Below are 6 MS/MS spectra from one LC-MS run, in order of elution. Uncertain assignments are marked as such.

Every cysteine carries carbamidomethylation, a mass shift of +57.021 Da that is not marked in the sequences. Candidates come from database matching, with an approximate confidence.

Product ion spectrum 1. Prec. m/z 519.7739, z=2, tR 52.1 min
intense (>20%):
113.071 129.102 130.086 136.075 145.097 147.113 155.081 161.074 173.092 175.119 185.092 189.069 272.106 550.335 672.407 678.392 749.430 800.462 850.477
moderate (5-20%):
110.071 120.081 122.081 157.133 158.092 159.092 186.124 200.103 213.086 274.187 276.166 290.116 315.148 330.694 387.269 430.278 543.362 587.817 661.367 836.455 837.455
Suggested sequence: GMTAQYLVR
Chance of being right: 99%
Not ruled out: none
Peak labels: 175.119 [y1]; 850.477 [y7]; 678.392 [y5]; 749.430 [y6]; 161.074 [a2]; 550.335 [y4]; 136.075 [imm(Y)]; 189.069 [b2]; 173.092 [internal TA]; 272.106 [b3-H2O]; 145.097 [internal TA-CO]; 155.081 [internal TA-H2O]; 387.269 [y3]; 661.367 [y5-NH3]; 158.092 [y1-NH3]; 274.187 [y2]; 290.116 [b3]
Probable second peptide in the scan: QAAIDAGKQEIALAR, 3+, precursor 518.96. Ions: 200.103 [b2]; 430.278 [y4]; 543.362 [y5]; 672.407 [y6]; 800.462 [y7]

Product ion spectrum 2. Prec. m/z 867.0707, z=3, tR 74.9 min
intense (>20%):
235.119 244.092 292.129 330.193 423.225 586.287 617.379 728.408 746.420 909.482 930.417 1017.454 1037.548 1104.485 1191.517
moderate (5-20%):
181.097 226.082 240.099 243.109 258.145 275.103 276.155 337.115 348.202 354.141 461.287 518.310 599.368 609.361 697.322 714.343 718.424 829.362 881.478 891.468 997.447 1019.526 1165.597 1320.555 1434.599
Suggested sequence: HPILGVEYQQNESSSTDQYFEK
Chance of being right: 99%
Not ruled out: none
Peak labels: 746.420 [b7]; 1191.517 [y10]; 235.119 [b2]; 909.482 [b8]; 617.379 [b6]; 1104.485 [y9]; 423.225 [y3]; 586.287 [y4]; 728.408 [b7-H2O]; 1037.548 [b9]; 1017.454 [y8]; 330.193 [b3-H2O]; 292.129 [internal YQ]; 930.417 [y7]; 244.092 [internal NE]; 714.343 [y5]; 226.082 [internal NE-H2O]; 1019.526 [b9-H2O]; 829.362 [y6]; 891.468 [b8-H2O]; 1320.555 [y11]; 697.322 [y5-NH3]; 258.145 [y2-H2O]; 1434.599 [y12]; 276.155 [y2]; 1165.597 [b10]; 518.310 [b5]; 461.287 [b4]; 348.202 [b3]; 599.368 [b6-H2O]; 243.109 [internal QN]; 718.424 [a7]; 609.361 [internal PILGVE]

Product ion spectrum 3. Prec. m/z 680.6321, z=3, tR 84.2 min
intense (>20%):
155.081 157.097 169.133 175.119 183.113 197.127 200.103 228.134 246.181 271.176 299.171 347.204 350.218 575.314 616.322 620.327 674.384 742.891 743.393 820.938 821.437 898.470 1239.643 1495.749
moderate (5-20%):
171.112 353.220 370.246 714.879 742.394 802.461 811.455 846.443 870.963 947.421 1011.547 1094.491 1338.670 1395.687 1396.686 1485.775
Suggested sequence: QGDMDQATVFSEDPAAMAR
Chance of being right: 60%
Not ruled out: none
Peak labels: 616.322 [y6]; 175.119 [y1]; 947.421 [y9]; 1094.491 [y10]

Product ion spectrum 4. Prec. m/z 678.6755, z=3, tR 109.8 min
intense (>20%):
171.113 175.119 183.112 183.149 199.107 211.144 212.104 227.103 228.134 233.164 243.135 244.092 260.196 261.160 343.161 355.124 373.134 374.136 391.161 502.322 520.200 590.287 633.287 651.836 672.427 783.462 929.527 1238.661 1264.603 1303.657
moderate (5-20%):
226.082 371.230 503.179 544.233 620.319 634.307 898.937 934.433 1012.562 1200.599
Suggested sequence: LFENEVPEM(+15.99)EQGLLEIK
Chance of being right: 90%
Not ruled out: none
Peak labels: 233.164 [a2]; 260.196 [y2]; 374.136 [internal PEM(+15.99)]; 672.427 [y6]; 651.836 [y11++]; 1238.661 [y11-CH4SO]; 261.160 [b2]; 633.287 [b5]; 373.134 [internal ENE]; 520.200 [internal FENE]; 391.161 [internal FEN]; 343.161 [internal NEV]; 783.462 [y7-NH3]; 502.322 [y4]; 355.124 [internal ENE-H2O]; 929.527 [y8]; 1012.562 [y9-CH4SO]; 371.230 [y3-H2O]; 503.179 [internal PEM(+15.99)E]

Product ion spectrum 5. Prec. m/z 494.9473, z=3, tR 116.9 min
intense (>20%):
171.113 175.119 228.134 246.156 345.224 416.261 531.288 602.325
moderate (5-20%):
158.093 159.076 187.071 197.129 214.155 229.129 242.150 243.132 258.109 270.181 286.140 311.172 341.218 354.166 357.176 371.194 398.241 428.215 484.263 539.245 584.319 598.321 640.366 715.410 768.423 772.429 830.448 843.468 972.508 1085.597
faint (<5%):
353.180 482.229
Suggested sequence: GLVQLEAGIADAVAR
Chance of being right: 99%
Not ruled out: none
Peak labels: 602.325 [y6]; 416.261 [y4]; 531.288 [y5]; 175.119 [y1]; 171.113 [b2]; 345.224 [y3]; 228.134 [internal VQ]; 246.156 [y2]; 772.429 [y8]; 229.129 [y2-NH3]; 843.468 [y9]; 187.071 [internal AD]; 258.109 [internal EAG]; 242.150 [internal QL]; 972.508 [y10]; 768.423 [b8]; 159.076 [internal AD-CO]; 371.194 [internal QLE]; 598.321 [y12-H2O++]; 640.366 [b6]; 270.181 [b3]; 214.155 [internal QL-CO]; 398.241 [b4]; 243.132 [internal LE]; 715.410 [y7]; 584.319 [y6-H2O]; 341.218 [internal LVQ]; 286.140 [internal DAV]; 158.093 [y1-NH3]; 357.176 [internal GIAD]; 1085.597 [y11]; 353.180 [internal QLE-H2O]

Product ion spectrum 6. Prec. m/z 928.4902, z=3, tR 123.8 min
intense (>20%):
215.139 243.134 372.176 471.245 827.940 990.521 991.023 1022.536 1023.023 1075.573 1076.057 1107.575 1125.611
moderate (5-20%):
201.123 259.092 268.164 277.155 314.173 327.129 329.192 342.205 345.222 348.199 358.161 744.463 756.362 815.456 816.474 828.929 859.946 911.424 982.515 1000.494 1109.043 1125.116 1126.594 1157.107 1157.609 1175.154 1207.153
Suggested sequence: IEEVVGIPIDM(+15.99)VSTGPDRDETILLR
Chance of being right: 90%
Not ruled out: none
Peak labels: 991.023 [y18-CH4SO++ iso1]; 990.521 [y18-CH4SO++]; 243.134 [b2]; 372.176 [b3]; 1022.536 [y18++]; 1107.575 [y20++]; 1075.573 [y20-CH4SO++]; 1125.611 [y21-CH4SO++ iso1]; 827.940 [y15-CH4SO++]; 215.139 [a2]; 471.245 [b4]; 1157.609 [y21++ iso1]; 1125.116 [y21-CH4SO++]; 744.463 [y6]; 859.946 [y15++]; 268.164 [internal GIP]; 358.161 [internal EEV]; 1157.107 [y21++]

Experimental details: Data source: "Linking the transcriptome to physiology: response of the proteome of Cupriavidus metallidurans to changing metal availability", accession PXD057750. Source species: Cupriavidus metallidurans CH34. Recorded for this sample: medium: Tris-buffered mineral salt medium with sodium gluconate. Proteins were cut into peptides with trypsin. These are HCD spectra acquired on Orbitrap Exploris 480.